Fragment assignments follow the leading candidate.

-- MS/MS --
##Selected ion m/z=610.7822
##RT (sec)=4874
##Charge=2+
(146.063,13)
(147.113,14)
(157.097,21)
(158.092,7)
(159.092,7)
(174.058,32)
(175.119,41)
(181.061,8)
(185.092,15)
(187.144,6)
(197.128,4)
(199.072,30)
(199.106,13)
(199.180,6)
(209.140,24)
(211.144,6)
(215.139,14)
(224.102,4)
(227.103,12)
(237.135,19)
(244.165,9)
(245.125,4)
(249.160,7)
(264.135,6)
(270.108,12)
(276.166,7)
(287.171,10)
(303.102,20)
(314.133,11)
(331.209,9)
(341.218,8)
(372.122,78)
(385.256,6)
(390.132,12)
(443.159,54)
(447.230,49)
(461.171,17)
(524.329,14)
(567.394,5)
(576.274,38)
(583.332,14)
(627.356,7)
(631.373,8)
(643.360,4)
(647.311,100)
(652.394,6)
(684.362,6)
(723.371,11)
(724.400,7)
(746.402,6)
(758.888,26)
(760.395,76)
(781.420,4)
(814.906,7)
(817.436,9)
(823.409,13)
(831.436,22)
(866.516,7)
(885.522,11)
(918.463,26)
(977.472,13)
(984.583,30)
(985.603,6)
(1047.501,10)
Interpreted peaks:
- a1, 146.063
- y1-NH3, 158.092
- b1, 174.058
- y1, 175.119
- y2-NH3, 245.125
- b2, 303.102
- b3-H2O, 372.122
- b3, 390.132
- b4-H2O, 443.159
- y5, 447.230
- b4, 461.171
- y6, 576.274
- y7, 647.311
- y8, 760.395
- y9, 831.436
- y10, 918.463
- y11, 1047.501
Peptide candidates:
* (ac)-MESAIAEGGASR, probability 99%
Modifications: acetylation on the N-terminus | Protein match: Eukaryotic translation initiation factor 4 gamma 2 (EIF4G2, P78344) | Protein's organism: Homo sapiens | Order not fixed by the main ion series: G8-S11

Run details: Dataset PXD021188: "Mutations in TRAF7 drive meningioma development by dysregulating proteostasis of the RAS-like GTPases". Species sampled: Homo sapiens. Tryptic digests of meningeal cells; about 3 µg peptides on an Ultimate 3000 RSLCnano with in-house C18 column and 140 min gradient, coupled to a Q Exactive HF; data-dependent top-16 acquisition, positive mode, HCD. The sample: material: primary meningeal cells; extract: tryptic digest, total proteome. Digestion enzyme: trypsin. The mass spectrometer used for acquisition was Q Exactive HF.